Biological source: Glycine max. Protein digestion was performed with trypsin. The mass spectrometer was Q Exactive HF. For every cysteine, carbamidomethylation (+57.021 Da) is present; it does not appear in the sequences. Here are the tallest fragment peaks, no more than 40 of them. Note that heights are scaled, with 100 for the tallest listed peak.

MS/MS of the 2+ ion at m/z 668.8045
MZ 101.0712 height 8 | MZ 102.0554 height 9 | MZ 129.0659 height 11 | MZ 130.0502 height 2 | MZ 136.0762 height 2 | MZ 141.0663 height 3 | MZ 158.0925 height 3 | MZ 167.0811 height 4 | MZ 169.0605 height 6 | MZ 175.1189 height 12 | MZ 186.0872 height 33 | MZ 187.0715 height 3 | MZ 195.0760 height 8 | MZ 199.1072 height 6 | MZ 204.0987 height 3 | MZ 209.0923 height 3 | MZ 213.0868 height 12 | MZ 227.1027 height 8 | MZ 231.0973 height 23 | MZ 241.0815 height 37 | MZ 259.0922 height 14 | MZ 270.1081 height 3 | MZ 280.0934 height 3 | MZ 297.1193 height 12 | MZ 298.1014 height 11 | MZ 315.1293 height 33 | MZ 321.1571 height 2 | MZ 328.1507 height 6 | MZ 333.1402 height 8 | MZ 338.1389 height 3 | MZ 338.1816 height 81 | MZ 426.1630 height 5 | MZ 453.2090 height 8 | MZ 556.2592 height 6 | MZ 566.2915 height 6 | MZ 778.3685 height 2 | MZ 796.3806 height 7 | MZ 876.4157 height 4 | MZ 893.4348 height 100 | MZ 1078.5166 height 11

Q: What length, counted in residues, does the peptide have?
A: Peptide length = 11 residues.

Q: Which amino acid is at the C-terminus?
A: R (arginine).

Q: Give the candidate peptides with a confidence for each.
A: EEGQPETLDYR
Conf.: 0.99
Other possibilities: -

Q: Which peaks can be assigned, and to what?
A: imm Q 101.0712, a1 102.0554, imm Y 136.0762, y1-NH3 158.0925, internal EG-H2O 169.0605, y1 175.1189, internal GQ 186.0872, internal EG 187.0715, internal PE-CO 199.1072, internal PE-H2O 209.0923, internal PE 227.1027, a2 231.0973, b2-H2O 241.0815, b2 259.0922, internal EGQ-H2O 297.1193, b3-H2O 298.1014, internal EGQ 315.1293, y2-NH3 321.1571, internal PET 328.1507, y2 338.1816, b4-H2O 426.1630, y3 453.2090, internal PETLD 556.2592, y4 566.2915, y6-H2O 778.3685, y6 796.3806, y7-NH3 876.4157, y7 893.4348, y9 1078.5166

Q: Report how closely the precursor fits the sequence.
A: Calculation gives m/z 668.8044, hence an error of +0.1 ppm.

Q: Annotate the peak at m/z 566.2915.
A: m/z 566.2915 is labelled y4, which refers to the last 4 residues (LDYR), charge 1+.